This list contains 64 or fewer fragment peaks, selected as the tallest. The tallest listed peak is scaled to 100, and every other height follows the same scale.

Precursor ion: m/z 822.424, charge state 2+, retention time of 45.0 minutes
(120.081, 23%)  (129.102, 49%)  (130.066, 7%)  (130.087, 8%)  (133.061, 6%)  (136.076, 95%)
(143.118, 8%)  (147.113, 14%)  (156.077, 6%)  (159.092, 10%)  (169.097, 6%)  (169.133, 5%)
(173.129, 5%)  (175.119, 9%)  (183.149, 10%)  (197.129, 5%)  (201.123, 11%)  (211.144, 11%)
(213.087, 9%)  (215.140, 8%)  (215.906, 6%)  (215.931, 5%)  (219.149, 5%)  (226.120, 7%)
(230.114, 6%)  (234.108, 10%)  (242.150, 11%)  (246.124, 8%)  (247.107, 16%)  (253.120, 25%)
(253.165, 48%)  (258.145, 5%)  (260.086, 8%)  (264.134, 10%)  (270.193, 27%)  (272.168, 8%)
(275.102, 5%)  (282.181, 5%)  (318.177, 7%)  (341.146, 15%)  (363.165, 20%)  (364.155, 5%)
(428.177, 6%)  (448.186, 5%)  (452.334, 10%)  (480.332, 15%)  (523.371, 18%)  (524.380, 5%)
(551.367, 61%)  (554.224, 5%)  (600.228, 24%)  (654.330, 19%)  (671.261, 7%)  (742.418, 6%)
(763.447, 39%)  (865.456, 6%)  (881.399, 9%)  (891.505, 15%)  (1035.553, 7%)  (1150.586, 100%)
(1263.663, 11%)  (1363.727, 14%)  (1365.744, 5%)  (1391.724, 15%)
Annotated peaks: y2 +YA = 253.120 | y8 = 881.399 | b2 +LR = 270.193 | b4 +PL = 480.332 | b5 +A = 551.367 | b7 +PD = 763.447 | b8 +Q = 891.505 | b10 +SG = 1035.553 | b11 +D = 1150.586 | b12 +I = 1263.663 | b13 +Q = 1391.724 | y3-H2O = 363.165 | y3-NH3 = 364.155 | b2-NH3 = 253.165 | a4 = 452.334 | a5 = 523.371 | a13 = 1363.727 | int. AP = 169.097 | int. PL-CO = 183.149 | int. PL = 211.144 | int. PD = 213.087 | int. IQ = 242.150 | int. SGD = 260.086 | int. PLA = 282.181 | int. PDQ = 341.146 | int. PDQS = 428.177 | int. PDQSGD = 600.228 | imm Y = 136.076
Top hit: LRPLAPDQSGDIQYA
ID confidence: very strong
Lower-ranked matches: none close
Elemental formula: C72H114N20O24
Calculated monoisotopic mass: 1642.8315 Da
Matched intensity: 66%
Bond coverage: 9 of 14
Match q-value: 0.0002
Observed mass: 1642.833 Da
Residues the ladder does not order: L1-R2, P3-L4, P6-D7, S9-G10, Y14-A15

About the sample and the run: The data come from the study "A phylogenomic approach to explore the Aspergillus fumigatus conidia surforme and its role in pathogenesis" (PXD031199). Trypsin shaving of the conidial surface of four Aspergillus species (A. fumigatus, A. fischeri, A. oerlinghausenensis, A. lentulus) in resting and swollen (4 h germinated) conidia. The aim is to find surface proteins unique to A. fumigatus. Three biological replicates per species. Sample conditions: material: conidial surface peptides (trypsin shaving); medium: potato dextrose agar. Protease: trypsin. Recorded on Q Exactive HF.